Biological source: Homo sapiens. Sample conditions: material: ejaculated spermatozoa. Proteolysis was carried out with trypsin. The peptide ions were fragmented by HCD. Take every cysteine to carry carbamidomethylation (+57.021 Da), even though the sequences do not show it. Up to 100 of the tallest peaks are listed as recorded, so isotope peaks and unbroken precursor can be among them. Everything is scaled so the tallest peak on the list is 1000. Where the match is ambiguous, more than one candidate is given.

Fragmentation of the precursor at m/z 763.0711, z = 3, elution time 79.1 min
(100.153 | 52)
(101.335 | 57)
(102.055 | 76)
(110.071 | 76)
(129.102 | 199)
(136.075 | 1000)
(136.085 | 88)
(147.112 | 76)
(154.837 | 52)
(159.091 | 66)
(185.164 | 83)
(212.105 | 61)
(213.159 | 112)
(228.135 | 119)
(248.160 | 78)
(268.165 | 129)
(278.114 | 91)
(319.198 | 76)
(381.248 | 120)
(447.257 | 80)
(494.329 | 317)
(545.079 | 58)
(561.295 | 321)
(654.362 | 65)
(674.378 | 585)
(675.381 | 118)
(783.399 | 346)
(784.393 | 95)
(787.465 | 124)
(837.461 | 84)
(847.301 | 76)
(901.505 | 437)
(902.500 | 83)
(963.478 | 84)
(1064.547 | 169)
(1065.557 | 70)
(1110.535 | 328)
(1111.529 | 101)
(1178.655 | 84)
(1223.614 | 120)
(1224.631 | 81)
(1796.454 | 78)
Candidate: PGLLLCEPTELYNILNQATK - 0.99
Calculated mass: 2286.1930 Da
Bond coverage: 15 of 19
Source protein: Serine/threonine/tyrosine-interacting-like protein 1 (STYXL1, Q9Y6J8)
Organism: Homo sapiens
Measured neutral mass: 2286.191 Da
Residues the ladder does not order: P1-L3, P8-E10
Fragment matches: [(102.06, "imm. E"), (129.10, "y1-H2O"), (136.08, "imm. Y"), (147.11, "y1"), (228.14, "internal NI"), (248.16, "y2"), (268.17, "b3"), (278.11, "internal YN"), (319.20, "y3"), (381.25, "b4"), (447.26, "y4"), (494.33, "b5"), (561.30, "y5"), (654.36, "b6"), (674.38, "y6"), (675.38, "y6 isotope"), (783.40, "b7"), (787.47, "y7"), (901.51, "y8"), (902.50, "y8 isotope"), (963.48, "b9-H2O"), (1110.54, "b10"), (1111.53, "b10 isotope"), (1223.61, "b11")]